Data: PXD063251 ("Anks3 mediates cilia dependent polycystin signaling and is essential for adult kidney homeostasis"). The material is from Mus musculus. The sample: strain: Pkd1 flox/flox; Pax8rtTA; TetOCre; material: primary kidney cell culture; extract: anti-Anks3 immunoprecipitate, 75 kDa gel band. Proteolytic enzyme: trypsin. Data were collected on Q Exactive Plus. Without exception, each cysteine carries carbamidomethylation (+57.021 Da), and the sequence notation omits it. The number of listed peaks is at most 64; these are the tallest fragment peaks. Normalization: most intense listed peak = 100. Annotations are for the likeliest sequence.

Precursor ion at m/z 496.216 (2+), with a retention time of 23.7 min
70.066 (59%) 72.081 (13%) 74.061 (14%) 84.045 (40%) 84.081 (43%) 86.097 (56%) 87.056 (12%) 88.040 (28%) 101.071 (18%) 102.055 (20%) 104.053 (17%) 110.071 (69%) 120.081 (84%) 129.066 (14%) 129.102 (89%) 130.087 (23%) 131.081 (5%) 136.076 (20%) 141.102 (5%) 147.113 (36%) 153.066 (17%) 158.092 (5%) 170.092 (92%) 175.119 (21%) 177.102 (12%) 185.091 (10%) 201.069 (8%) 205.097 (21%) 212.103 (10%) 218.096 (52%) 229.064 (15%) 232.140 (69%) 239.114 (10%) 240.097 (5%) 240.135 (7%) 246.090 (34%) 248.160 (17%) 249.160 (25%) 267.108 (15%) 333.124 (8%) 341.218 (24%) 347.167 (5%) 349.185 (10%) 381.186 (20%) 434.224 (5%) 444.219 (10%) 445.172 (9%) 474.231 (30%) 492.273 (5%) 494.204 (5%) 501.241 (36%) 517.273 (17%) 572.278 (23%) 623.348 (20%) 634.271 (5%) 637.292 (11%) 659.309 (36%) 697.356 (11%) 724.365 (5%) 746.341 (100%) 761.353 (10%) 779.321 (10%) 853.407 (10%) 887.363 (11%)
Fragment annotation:
| m/z | ion |
|---|---|
| 175.119 | y1 |
| 232.140 | y2 |
| 347.167 | y3 |
| 444.219 | y4 |
| 501.241 | y5 |
| 572.278 | y6 |
| 659.309 | y7 |
| 746.341 | y8 |
| 246.090 | b2 |
| 333.124 | b3 |
| 158.092 | y1-NH3 |
| 229.064 | b2-NH3 |
| 87.056 | a1 |
| 218.096 | a2 |
| 70.066 | imm P |
| 88.040 | imm D |
| 104.053 | imm M |
Possible sequences:
* NMSSAGPDGR [0.99]
Theoretical neutral mass: 990.4189 Da
Matched intensity: 34%
Bonds covered: 8 of 9
Species: Mus musculus
Measured neutral mass: 990.417 Da